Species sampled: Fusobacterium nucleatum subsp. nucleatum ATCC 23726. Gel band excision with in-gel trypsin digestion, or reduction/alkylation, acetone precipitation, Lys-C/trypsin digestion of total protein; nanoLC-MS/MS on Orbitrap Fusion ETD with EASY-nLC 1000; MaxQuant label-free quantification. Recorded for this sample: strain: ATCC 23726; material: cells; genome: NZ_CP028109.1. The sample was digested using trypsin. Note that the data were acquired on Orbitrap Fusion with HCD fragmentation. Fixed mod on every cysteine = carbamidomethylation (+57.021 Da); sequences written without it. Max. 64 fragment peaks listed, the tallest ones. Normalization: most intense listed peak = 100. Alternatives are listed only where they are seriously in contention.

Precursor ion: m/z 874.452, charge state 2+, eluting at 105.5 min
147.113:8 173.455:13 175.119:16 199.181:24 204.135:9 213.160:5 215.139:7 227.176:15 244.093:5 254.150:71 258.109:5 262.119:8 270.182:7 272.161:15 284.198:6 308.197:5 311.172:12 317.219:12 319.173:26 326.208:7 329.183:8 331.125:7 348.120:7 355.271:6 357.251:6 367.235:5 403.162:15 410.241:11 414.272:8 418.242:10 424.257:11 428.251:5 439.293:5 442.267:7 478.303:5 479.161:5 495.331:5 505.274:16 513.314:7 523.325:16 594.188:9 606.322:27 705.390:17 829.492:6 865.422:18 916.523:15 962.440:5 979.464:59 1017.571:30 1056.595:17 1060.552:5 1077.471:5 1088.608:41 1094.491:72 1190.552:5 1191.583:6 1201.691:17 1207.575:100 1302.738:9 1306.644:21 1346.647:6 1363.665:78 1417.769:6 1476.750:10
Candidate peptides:
  GTLLGVLDNCVTSVGSR [0.99]
Mods: only the fixed ones | Calculated monoisotopic mass: 1746.8934 Da | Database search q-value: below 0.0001 | Taxon: Fusobacterium nucleatum | Neutral mass: 1746.889 Da | Order not fixed by the main ion series: G1-L3, G15-S16
What each peak is: 175.119 (y1) | 199.181 (int. LL-CO) | 213.160 (int. VL) | 215.139 (int. TL) | 227.176 (int. LL) | 254.150 (b3-H2O) | 270.182 (int. LGV) | 272.161 (b3) | 284.198 (int. LLG) | 319.173 (y3) | 367.235 (b4-H2O) | 414.272 (a5) | 418.242 (y4) | 424.257 (b5-H2O) | 442.267 (b5) | 505.274 (y5) | 523.325 (b6-H2O) | 606.322 (y6) | 705.390 (y7) | 865.422 (y8) | 962.440 (y9-NH3) | 979.464 (y9) | 1077.471 (y10-NH3) | 1094.491 (y10) | 1190.552 (y11-NH3) | 1207.575 (y11) | 1306.644 (y12) | 1346.647 (y13-NH3) | 1363.665 (y13) | 1476.750 (y14)